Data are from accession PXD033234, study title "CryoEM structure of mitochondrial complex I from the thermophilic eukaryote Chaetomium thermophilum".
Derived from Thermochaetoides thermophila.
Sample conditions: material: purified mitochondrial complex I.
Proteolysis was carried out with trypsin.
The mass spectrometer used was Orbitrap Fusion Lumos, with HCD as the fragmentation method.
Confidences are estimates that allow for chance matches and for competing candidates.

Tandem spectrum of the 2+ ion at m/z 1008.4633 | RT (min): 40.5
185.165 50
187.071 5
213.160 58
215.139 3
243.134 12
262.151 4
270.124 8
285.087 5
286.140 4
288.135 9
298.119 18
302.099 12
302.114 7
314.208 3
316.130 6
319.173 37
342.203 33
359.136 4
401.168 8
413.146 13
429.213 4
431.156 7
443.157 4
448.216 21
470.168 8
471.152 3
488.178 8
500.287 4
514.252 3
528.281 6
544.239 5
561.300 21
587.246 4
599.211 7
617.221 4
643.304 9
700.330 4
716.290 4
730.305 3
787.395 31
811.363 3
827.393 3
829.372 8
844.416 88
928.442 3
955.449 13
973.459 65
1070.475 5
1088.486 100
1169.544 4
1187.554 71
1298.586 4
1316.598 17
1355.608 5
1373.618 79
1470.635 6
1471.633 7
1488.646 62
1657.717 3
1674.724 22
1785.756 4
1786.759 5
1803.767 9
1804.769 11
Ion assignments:
- y2, 262.151
- y3, 319.173
- y4, 448.216
- y5, 561.300
- y7, 787.395
- y8, 844.416
- y9, 973.459
- y10, 1088.486
- y11, 1187.554
- y12, 1316.598
- y13, 1373.618
- y14, 1488.646
- y15, 1674.724
- y16, 1803.767
- b2, 213.160
- b3, 342.203
- b4, 528.281
- b5, 643.304
- b6, 700.330
- b7, 829.372
- b8, 928.442
- y8-NH3, 827.393
- y9-H2O, 955.449
- y10-H2O, 1070.475
- y11-H2O, 1169.544
- y12-H2O, 1298.586
- y13-H2O, 1355.608
- y14-H2O, 1470.635
- y16-H2O, 1785.756
- b7-H2O, 811.363
- a2, 185.165
- a3, 314.208
- a4, 500.287
- internal GE, 187.071
- internal LE-CO, 215.139
- internal LE, 243.134
- internal GEV, 286.140
- internal EW-CO, 288.135
- internal EW-H2O, 298.119
- internal DGE, 302.099
- internal WD, 302.114
- internal EW, 316.130
- internal WDG, 359.136
- internal DGEV, 401.168
- internal EWD-H2O, 413.146
- internal LEW, 429.213
- internal EWD, 431.156
- internal EWDG, 488.178
- internal LEWD, 544.239
- y14-H2O iso1, 1471.633
- y16-H2O iso1, 1786.759
- y16 iso1, 1804.769
Likeliest peptide: VLEWDGEVDEGPELEGSR (99%)
Modifications: none; Chemical formula: C86H130N22O34; Precursor mass error: +0.0 ppm; Protein match: NADH-ubiquinone oxidoreductase-like protein (CTHT_0029890, G0S8H4); Species: Chaetomium thermophilum